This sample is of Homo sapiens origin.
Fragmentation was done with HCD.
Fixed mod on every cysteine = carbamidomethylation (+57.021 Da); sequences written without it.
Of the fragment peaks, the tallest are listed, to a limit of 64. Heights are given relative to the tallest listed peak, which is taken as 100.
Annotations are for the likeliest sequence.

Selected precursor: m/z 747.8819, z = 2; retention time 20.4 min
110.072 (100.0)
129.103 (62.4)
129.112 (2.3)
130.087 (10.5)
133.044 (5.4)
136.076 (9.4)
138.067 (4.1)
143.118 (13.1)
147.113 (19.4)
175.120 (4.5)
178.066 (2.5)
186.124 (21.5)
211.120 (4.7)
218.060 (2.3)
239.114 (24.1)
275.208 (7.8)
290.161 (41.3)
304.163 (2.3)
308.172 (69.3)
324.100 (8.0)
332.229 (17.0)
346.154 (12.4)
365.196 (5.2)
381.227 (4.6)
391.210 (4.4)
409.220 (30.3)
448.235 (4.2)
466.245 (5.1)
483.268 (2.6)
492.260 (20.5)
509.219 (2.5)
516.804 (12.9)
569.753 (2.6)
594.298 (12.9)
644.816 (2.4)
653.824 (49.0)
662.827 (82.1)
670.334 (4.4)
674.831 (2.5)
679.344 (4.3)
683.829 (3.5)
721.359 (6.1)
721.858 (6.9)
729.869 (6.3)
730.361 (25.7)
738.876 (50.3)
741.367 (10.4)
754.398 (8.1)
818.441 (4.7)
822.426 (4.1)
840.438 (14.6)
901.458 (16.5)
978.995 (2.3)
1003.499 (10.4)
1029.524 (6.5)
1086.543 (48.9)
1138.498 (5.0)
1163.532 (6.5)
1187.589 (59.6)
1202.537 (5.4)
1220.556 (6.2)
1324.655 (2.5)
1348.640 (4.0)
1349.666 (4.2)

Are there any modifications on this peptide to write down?
The answer is no.

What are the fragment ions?
imm H 110.072
y1-H2O 129.103
y1-NH3 130.087
imm C(cam) 133.044
imm Y 136.076
a2 143.118
y1 147.113
internal-GK 186.124
internal-HT-CO 211.120
internal-CG 218.060
internal-HT 239.114
y2 275.208
b3-H2O 290.161
b3 308.172
internal-YC 324.100
y3 332.229
internal-CGK 346.154
a4 381.227
b4-H2O 391.210
b4 409.220
b5-H2O 448.235
b5 466.245
y4 492.260
internal-YCGK 509.219
b6 594.298
y11-H2O++ 653.824
y11++ 662.827
b12++ 674.831
prec-H2O++ 738.876
b7 741.367
y6 754.398
b8-H2O 822.426
b8 840.438
y7 901.458
b9 1003.499
y8 1029.524
y9 1086.543
b10 1163.532
y10 1187.589
b11-H2O 1202.537
b11 1220.556
y11 1324.655
b12 1348.640

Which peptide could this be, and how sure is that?
* GIHTGQFVYCGKK: almost certain

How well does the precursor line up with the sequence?
Using the theoretical m/z of 747.8797, one obtains an error of +2.9 ppm.